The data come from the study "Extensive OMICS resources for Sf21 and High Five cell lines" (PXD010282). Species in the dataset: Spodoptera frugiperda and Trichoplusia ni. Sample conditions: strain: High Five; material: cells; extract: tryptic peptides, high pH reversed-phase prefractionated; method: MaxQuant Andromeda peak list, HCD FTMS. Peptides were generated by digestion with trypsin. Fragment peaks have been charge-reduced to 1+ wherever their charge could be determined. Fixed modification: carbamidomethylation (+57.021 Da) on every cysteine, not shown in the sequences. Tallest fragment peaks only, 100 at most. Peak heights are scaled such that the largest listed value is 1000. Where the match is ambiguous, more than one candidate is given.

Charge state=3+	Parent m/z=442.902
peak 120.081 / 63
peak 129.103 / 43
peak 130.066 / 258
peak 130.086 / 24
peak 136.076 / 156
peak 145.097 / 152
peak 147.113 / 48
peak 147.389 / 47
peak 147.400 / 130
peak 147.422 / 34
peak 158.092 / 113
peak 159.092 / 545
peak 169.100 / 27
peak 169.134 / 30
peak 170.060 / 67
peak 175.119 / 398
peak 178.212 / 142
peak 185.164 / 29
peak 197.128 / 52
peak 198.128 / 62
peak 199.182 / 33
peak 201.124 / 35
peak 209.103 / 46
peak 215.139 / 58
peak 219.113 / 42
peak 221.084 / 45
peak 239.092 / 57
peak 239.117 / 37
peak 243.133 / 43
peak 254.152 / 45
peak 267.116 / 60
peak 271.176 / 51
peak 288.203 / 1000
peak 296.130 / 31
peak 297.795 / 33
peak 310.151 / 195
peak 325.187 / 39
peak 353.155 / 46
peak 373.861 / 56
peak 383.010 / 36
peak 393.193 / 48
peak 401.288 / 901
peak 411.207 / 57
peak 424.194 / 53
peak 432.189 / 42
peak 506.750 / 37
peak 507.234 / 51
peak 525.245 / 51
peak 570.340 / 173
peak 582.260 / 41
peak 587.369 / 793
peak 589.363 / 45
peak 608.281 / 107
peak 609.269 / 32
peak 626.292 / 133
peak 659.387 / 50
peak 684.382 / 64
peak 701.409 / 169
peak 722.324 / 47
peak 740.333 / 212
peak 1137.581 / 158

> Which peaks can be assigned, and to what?
175.119 [y(1)], 288.203 [y(2)], 401.288 [y(3)], 587.369 [y(4)], 701.409 [y(5)], 310.151 [b(3)], 525.245 [b(5)], 626.292 [b(6)], 740.333 [b(7)], 158.092 [y(1)-17], 271.176 [y(2)-17], 570.340 [y(4)-17], 684.382 [y(5)-17], 1137.581 [y(9)-17], 393.193 [b(4)-18], 507.234 [b(5)-18], 608.281 [b(6)-18], 609.269 [b(6)-17], 722.324 [b(7)-18], 145.097 [a(2)], 209.103 [internal AH], 239.117 [internal HT], 353.155 [internal HTN], 424.194 [internal AHTN], 159.092 [imm W]

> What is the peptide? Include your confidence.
{"TAHTNTNWLLR": 0.99}

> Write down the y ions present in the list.
y1, y2, y3, y4 and y5.

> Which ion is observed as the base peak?
The ion at m/z 288.203 is y(2), corresponding to the last 2 residues (LR), charge 1+.